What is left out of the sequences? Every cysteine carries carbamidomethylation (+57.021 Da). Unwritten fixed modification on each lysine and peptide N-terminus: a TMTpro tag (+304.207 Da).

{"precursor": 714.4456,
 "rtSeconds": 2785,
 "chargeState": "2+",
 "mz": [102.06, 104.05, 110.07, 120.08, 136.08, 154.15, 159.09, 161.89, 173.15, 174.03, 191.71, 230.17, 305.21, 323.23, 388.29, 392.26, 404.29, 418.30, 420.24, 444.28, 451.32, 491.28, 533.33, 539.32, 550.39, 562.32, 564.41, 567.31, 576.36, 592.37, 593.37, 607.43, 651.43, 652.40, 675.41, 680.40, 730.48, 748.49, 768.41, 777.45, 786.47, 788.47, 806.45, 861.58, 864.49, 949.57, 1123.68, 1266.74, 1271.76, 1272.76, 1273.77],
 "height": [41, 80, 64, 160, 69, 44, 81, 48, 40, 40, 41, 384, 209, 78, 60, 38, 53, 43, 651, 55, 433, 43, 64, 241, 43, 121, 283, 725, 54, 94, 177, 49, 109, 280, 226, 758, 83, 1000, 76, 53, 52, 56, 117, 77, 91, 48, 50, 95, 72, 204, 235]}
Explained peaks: y1 +K at 451.32 | y2 +L at 564.41 | y3 +S at 651.43 | y4 +P at 748.49 | y5 +L at 861.58 | b1 +D at 420.24 | b2 +F at 567.31 | b3 +L at 680.40 | b4 +P at 777.45 | b5 +S at 864.49 | y4-H2O at 730.48 | a2 at 539.32 | a3 at 652.40 | immonium F at 120.08 | tag ion at 305.21
Likeliest peptide: DFLPSLK
P(correct): 99%
Modifications: only the fixed ones; Theoretical neutral mass: 1426.8681 Da; Error: +6.0 ppm; Bonds covered: 6 of 6; Residues the ladder does not order: none

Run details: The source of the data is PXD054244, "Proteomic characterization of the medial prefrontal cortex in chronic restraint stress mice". Taxonomy: Mus musculus. Chronic restraint stress was used to model depression in mice, and proteins of the medial prefrontal cortex were compared between stressed and control mice by TMT-labelled quantitative proteomics. Differential proteins were analysed for functional enrichment, pointing to synaptic function, autophagy and Wnt2b/beta-catenin signalling. Sample details: material: medial prefrontal cortex. The proteins were cleaved with trypsin. Mass spectrometer used: Orbitrap Fusion Lumos.